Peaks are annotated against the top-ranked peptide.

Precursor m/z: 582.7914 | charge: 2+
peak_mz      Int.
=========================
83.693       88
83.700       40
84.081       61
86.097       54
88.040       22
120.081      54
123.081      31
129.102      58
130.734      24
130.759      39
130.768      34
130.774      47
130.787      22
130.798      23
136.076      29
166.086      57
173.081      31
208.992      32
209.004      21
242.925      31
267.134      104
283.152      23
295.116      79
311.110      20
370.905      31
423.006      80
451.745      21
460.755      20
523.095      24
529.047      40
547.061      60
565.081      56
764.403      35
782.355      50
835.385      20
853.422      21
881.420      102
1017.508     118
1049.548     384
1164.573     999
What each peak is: 166.09 y1 +F, 267.13 y2 +T, 764.40 y6, 460.76 y7^2+ +R, 1049.55 y8 +E, 782.36 b6-NH3, 881.42 b7-NH3, 88.04 a1, 1164.57 prec, 120.08 immonium F
Candidate sequences:
- DERNRQVTF (confident)
Modifications: none
Elemental formula: C48H77N17O17
Theoretical neutral mass: 1163.5683 Da
Share of listed intensity explained: 59%
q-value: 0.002
Observed mass: 1163.568 Da
Order not shown by the fragments: N4-V7

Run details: This sample is of Homo sapiens origin. The study sought tumor-specific antigens for an anti-leukemia vaccine by deep profiling of MHC class I-presented peptides from primary acute myeloid leukemia samples of 19 patients. Immunopeptidomes were searched against personalized canonical proteomes derived from each patient's RNA sequencing. One patient sample was expanded as a xenograft tumor in immunodeficient mice. Sample details: material: leukemic blasts; clinical group: acute myeloid leukemia; extract: MHC class I peptides. Note that the peptides were measured with no protease digestion. Instrument | Q Exactive HF.